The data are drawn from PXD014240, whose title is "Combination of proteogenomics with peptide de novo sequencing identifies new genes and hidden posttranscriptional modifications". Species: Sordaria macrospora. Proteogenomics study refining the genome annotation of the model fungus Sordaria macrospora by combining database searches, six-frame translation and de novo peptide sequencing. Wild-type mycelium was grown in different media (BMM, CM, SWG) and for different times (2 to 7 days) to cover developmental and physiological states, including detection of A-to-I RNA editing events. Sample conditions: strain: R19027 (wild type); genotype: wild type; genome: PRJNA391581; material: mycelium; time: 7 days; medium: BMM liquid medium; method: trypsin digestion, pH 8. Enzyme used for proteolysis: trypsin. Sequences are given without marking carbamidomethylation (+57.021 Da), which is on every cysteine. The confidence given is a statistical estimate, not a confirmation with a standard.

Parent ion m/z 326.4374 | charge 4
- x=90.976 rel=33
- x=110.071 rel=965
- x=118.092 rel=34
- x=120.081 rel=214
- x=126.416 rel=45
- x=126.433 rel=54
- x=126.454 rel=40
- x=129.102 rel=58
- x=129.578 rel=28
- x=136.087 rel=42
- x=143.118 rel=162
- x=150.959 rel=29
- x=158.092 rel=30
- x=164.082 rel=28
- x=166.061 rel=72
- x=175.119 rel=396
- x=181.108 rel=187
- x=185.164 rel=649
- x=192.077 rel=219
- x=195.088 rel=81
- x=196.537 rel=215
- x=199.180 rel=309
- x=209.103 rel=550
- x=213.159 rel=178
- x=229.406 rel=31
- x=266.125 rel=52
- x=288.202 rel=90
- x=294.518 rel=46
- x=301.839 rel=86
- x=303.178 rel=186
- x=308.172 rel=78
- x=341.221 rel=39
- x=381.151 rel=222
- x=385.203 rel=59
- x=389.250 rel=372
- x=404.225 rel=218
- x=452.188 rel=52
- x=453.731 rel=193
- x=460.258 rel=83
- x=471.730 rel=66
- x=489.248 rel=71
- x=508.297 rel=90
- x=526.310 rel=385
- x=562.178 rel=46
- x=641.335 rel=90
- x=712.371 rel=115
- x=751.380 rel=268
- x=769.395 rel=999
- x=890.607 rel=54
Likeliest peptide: LLVAHGADHTLR - 99%
PTMs: none | Chemical formula: C57H95N19O16 | Error: +0.1 ppm | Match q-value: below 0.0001 | Source protein: IPT/TIG domain-containing protein (SMACR_02418, A0A8S8ZFF8) | Order not fixed by the main ion series: L1-V3
Marked peaks:
  769.395 y7
  110.071 imm. H
  185.164 internal LV-28
  209.103 internal AH
  175.119 y1
  526.310 y4
  389.250 y3
  199.180 a2
  751.380 y7-18
  381.151 internal HGAD
  453.731 y8(2+)
  181.108 internal AH-28
  213.159 internal LV
  712.371 y6
  288.202 y2
  508.297 y4-18
  641.335 y5
  195.088 internal HG
  308.172 internal VAH
  489.248 y9(2+)
  385.203 y7(2+)
  266.125 internal AHG
  158.092 y1-17